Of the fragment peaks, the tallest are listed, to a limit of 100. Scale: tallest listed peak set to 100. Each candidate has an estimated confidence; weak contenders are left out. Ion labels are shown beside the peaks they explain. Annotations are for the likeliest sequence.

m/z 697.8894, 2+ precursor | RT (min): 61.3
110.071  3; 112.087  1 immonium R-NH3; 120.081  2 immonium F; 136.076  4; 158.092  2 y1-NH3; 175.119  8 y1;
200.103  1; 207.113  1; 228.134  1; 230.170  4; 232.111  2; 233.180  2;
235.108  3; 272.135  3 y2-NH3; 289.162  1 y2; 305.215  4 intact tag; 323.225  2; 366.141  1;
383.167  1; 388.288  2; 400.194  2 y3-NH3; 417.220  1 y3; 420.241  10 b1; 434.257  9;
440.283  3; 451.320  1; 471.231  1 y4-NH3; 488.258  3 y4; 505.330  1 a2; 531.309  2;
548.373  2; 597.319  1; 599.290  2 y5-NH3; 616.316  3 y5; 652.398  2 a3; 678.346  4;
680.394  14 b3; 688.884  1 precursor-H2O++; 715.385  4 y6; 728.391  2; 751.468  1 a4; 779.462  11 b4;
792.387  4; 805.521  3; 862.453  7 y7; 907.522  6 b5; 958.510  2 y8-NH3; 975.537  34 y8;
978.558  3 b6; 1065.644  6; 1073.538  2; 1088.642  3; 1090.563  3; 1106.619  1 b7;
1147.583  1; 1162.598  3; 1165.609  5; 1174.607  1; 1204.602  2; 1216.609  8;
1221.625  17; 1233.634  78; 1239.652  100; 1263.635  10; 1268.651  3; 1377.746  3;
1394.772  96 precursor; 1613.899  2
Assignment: [+304.2071]-DIFVQAQNR [99%]
Modified residues: a TMTpro tag on the N-terminus; Molecular formula: C55[13C]7H100N16[15N]2O18; Monoisotopic mass: 1393.7639 Da; Mass error: +0.3 ppm; Explained intensity: 43%; Backbone bonds with an ion: 8 of 8; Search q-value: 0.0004; From protein: Protein FAM234B (Fam234b, D3ZWJ9); Protein's organism: Rattus norvegicus; Stretches of unproven order: none

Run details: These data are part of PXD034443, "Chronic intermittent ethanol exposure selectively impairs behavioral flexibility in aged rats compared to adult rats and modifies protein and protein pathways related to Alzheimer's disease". The sample was prepared from Rattus norvegicus. Conditions of this sample: material: hippocampus; time: young adult (8 weeks old at start); tmt mix: ethanol gavage and water gavage rats; fraction: 4. The enzyme used for digestion was trypsin. The instrument used was Q Exactive HF.